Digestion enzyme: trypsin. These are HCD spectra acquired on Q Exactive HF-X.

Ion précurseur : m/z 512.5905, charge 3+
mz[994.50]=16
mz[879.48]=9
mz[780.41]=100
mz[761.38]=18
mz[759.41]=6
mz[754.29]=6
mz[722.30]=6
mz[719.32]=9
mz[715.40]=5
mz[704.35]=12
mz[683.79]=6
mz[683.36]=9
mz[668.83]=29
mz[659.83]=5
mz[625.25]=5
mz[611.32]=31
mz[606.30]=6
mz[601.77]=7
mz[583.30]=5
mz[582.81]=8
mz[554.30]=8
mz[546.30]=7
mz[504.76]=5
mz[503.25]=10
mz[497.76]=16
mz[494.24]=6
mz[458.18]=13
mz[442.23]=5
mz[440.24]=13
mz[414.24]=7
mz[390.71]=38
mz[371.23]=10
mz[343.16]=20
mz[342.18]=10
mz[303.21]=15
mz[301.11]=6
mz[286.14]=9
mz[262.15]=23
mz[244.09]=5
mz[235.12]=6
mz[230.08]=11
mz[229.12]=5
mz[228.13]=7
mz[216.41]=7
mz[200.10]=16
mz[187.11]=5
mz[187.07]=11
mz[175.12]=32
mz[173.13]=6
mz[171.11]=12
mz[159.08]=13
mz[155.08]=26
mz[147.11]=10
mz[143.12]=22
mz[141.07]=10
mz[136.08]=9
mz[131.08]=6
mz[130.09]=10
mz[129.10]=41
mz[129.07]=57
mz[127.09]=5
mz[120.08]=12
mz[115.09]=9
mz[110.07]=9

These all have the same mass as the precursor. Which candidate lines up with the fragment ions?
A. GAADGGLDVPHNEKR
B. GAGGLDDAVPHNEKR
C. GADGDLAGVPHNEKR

Result: A, GAADGGLDVPHNEKR.

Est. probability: 0.99
Marked peaks: {"y1": 175.12, "y2": 303.21, "y4": 546.30, "y5": 683.36, "y5^2+": 342.18, "y6": 780.41, "y6^2+": 390.71, "y7": 879.48, "y7^2+": 440.24, "y8": 994.50, "y8^2+": 497.76, "y9^2+": 554.30, "y10^2+": 582.81, "y11^2+": 611.32, "y12^2+": 668.83, "y13^2+": 704.35, "b2": 129.07, "b3": 200.10, "y12-18^2+": 659.83, "int. GL-28": 143.12, "int. AD-28": 159.08, "int. GL": 171.11, "int. AD": 187.07, "int. GGL": 228.13, "int. LD": 229.12, "int. DGG": 230.08, "int. PH": 235.12, "int. NE": 244.09, "int. GLD": 286.14, "int. ADGG": 301.11, "int. DGGL": 343.16, "int. PHNEK": 606.30, "immonium H": 110.07}